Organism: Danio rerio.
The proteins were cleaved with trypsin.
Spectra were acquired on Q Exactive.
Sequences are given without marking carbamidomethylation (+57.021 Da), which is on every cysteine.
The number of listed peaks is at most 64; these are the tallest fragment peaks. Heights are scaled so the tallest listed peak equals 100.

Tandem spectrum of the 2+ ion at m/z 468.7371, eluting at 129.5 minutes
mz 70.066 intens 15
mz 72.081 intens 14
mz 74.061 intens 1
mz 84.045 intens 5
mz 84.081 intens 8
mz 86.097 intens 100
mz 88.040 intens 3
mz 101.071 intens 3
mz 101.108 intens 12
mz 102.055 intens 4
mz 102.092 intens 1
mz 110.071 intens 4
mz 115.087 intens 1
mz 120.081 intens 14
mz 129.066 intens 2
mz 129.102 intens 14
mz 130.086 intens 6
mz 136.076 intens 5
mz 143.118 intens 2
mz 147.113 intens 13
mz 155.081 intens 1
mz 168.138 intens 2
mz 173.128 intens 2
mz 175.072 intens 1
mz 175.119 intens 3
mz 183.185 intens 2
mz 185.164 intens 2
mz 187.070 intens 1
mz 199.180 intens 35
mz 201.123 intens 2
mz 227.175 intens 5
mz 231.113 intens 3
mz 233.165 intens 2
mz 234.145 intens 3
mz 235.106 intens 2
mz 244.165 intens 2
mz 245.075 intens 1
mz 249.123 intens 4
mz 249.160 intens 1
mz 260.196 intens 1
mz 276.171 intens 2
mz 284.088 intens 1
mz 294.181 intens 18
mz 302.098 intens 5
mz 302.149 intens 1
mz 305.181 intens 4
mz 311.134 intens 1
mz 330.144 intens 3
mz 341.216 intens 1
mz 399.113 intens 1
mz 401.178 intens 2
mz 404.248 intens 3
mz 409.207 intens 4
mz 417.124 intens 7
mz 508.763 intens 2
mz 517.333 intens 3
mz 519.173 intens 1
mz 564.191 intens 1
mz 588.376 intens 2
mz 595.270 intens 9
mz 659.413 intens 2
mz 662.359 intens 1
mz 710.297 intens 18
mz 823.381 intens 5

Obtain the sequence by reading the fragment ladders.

The neutral mass of the precursor (m/z 468.7371, 2+) is 935.460 Da.

y ladder, read from the C-terminal end, beginning with water plus a proton (19.018):
y1 147.113: +128.095 = K
y2 294.181: +147.068 = F
y3 409.207: +115.026 = D
y? 595.270: +186.063 = a gap, perhaps W, or A + D, or E + G
y? 710.297: +115.027 = D
y? 823.381: +113.084 = L/I
Last y ion to whole peptide (MH+): 113.09 = L/I

The steps fix LLD<186.063>DFK, where a mass stands for residues that they leave open. L = Leu or Ile.

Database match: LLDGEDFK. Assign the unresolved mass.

GE accounts for the 186.063 gap (calc. 186.064).
Whole peptide: calculated 935.460 Da, measured 935.460.

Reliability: 98%
Ion assignments: {"immonium E-H2O": 84.045, "immonium K-NH3": 84.081, "immonium L/I": 86.097, "immonium D": 88.040, "immonium K": 101.108, "immonium E": 102.055, "immonium F": 120.081, "y1-H2O": 129.102, "y1-NH3": 130.086, "y1": 147.113, "GE internal": 187.070, "a2": 199.180, "b2": 227.175, "ED internal": 245.075, "y2-H2O": 276.171, "DGE-H2O internal": 284.088, "y2": 294.181, "DGE internal": 302.098, "y3": 409.207, "DGED internal": 417.124, "y5": 595.270, "y6": 710.297, "y7": 823.381}